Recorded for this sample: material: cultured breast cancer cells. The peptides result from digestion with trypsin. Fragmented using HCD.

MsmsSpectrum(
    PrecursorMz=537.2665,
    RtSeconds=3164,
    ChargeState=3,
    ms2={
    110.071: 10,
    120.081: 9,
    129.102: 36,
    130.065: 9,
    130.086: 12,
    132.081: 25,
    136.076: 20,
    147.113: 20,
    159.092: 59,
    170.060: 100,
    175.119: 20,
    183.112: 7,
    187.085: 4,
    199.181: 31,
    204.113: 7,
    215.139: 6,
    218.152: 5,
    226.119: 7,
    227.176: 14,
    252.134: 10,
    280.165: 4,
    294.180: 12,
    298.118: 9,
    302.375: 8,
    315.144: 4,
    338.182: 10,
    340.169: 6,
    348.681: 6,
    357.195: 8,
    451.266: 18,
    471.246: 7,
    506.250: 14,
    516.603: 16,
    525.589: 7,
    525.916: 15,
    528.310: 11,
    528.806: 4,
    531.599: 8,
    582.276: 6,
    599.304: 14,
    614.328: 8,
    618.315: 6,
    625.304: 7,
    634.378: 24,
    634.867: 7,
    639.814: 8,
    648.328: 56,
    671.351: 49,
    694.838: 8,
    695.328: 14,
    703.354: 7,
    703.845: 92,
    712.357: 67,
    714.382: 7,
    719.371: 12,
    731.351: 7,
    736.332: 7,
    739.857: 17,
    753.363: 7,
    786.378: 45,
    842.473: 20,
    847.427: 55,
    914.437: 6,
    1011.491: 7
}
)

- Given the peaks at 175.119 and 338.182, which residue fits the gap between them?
  They sit 163.063 apart, and that matches tyrosine (Y) (residue mass 163.063).

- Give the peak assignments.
  136.076 [Imm-Y], 159.092 [Imm-W], 175.119 [y1], 226.119 [internal-QP], 298.118 [b2-NH3], 315.144 [b2], 338.182 [y2], 340.169 [b5-NH3++], 348.681 [b5++], 451.266 [y3], 471.246 [b3], 506.250 [y8++], 582.276 [b4-NH3], 599.304 [b4], 614.328 [y4], 639.814 [y10-NH3++], 648.328 [y10++], 671.351 [y5], 703.354 [y11-H2O++], 703.845 [y11-NH3++], 712.357 [y11++], 786.378 [y6], 914.437 [y7], 1011.491 [y8]

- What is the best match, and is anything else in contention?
  WQRQPQDGYLYR
Confidence in the match: 0.99